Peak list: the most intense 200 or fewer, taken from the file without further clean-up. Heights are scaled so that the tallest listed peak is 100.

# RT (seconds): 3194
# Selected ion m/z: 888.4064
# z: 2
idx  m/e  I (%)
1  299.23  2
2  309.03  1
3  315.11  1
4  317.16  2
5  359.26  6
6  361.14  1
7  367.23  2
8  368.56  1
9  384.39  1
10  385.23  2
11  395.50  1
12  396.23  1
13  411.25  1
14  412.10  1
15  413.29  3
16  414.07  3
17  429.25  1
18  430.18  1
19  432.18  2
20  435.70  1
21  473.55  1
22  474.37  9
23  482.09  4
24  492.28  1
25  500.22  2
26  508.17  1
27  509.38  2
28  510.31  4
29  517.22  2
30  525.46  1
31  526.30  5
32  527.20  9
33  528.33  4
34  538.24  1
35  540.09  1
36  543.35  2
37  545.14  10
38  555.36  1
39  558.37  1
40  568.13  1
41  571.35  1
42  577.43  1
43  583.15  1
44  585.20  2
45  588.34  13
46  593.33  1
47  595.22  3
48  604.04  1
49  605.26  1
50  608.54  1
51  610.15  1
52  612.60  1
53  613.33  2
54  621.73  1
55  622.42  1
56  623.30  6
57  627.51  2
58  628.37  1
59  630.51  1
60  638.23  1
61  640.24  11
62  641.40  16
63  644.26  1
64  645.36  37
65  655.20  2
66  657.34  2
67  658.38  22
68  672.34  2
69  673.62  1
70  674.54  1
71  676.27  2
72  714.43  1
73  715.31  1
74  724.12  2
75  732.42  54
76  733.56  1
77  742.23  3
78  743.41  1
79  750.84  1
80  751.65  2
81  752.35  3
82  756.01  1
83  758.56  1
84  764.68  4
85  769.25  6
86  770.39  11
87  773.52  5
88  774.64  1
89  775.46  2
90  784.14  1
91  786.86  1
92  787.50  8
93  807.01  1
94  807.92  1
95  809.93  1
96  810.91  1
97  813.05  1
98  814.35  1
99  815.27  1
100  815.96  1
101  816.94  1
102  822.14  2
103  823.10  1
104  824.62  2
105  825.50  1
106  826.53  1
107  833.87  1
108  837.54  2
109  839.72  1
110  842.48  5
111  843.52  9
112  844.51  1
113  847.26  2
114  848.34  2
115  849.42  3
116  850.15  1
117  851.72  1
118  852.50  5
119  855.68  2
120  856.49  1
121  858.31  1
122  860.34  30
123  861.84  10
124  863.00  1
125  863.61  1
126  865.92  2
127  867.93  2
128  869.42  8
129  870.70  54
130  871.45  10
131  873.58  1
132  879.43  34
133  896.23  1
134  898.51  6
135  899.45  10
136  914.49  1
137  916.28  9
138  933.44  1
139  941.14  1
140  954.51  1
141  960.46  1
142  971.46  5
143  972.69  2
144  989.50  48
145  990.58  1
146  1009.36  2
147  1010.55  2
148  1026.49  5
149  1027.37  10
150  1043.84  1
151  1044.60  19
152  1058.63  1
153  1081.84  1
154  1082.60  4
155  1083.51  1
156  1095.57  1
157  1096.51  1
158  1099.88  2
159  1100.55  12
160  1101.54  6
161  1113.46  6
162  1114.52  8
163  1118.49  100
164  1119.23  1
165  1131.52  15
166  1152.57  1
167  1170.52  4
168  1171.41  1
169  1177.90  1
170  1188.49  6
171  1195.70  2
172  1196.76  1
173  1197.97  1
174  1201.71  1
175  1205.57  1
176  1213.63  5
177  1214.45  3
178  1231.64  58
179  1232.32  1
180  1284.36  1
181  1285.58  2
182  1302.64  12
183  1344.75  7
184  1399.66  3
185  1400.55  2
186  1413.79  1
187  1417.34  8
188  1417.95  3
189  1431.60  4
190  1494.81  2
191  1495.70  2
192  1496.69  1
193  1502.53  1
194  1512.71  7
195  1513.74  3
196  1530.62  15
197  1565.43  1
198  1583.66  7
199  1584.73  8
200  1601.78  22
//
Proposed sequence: DDNSLIEEQSGNDLAR 99%
Mods: none | Formula: C70H114N22O32 | Error: +0.7 ppm | Backbone bonds with an ion: 13 of 15 | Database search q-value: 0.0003
Assigned peaks:
y3	359.26
b4	432.18
y4	474.37
b5-H2O	527.20
b5	545.14
y5	588.34
b6-H2O	640.24
b6-NH3	641.40
y6	645.36
b6	658.38
y7	732.42
y7 isotope	733.56
b7-NH3	770.39
y14 2+	773.52
b7	787.50
y8-H2O	842.48
y8-NH3	843.52
y8-NH3 isotope	844.51
y8	860.34
parent-H2O 2+	879.43
b8-H2O	898.51
b8-NH3	899.45
y9-H2O	971.46
y9	989.50
y9 isotope	990.58
b9-H2O	1026.49
b9-NH3	1027.37
b9	1044.60
y10-H2O	1100.55
b10-H2O	1113.46
b10-NH3	1114.52
y10	1118.49
b10	1131.52
b11-H2O	1170.52
b11-H2O isotope	1171.41
b11	1188.49
y11-H2O	1213.63
y11-H2O isotope	1214.45
y11	1231.64
b12-NH3	1285.58
b12	1302.64
y12	1344.75
b13-H2O	1399.66
b14-H2O	1512.71
b14	1530.62
b15-H2O	1583.66
b15-NH3	1584.73
b15	1601.78

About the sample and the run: Species in the dataset: Mus musculus and Rattus norvegicus. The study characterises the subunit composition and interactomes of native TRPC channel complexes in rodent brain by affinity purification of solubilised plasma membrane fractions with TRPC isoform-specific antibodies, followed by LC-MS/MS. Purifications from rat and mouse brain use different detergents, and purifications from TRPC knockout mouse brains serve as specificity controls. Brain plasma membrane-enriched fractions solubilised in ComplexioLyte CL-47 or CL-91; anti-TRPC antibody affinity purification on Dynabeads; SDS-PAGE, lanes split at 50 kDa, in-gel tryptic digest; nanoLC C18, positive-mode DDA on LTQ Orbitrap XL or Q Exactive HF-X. Sample conditions: material: brain plasma membrane-enriched fraction; extract: solubilised in ComplexioLyte CL-91. Enzyme: trypsin. Fragment masses are of low resolution, good to about 0.5 m/z.